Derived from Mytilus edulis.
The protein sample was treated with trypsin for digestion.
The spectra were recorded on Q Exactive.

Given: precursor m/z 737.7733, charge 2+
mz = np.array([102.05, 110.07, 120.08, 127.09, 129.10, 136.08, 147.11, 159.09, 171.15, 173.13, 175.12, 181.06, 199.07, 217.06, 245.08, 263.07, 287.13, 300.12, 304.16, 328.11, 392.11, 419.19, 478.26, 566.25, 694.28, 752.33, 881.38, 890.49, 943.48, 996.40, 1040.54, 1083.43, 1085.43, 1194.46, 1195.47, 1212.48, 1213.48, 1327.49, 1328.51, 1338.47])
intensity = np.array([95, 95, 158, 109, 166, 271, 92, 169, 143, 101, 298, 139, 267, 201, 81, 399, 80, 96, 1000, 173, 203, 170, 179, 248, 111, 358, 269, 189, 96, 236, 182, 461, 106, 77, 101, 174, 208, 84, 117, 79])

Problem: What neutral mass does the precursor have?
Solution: 1473.532 Da = 2 × (m/z − 1.00728).

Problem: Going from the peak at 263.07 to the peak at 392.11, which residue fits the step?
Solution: The interval measures 129.04 and matches glutamate (E), residue mass 129.04.

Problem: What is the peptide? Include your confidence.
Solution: M(ox)DESDEWFDER [secure, 99%]

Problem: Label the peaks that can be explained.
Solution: 175.12 (y(1)) | 304.16 (y(2)) | 419.19 (y(3)) | 566.25 (y(4)) | 752.33 (y(5)) | 881.38 (y(6)) | 996.40 (y(7)) | 1083.43 (y(8)) | 1212.48 (y(9)) | 263.07 (b(2)) | 392.11 (b(3)) | 287.13 (y(2)-NH3) | 1194.46 (y(9)-H2O) | 199.07 (b(2)-CH4SO) | 328.11 (b(3)-CH4SO) | 245.08 (internal DE) | 102.05 (immonium E) | 120.08 (immonium F) | 159.09 (immonium W) | 1195.47 (y(9)-H2O iso1) | 1213.48 (y(9) iso1)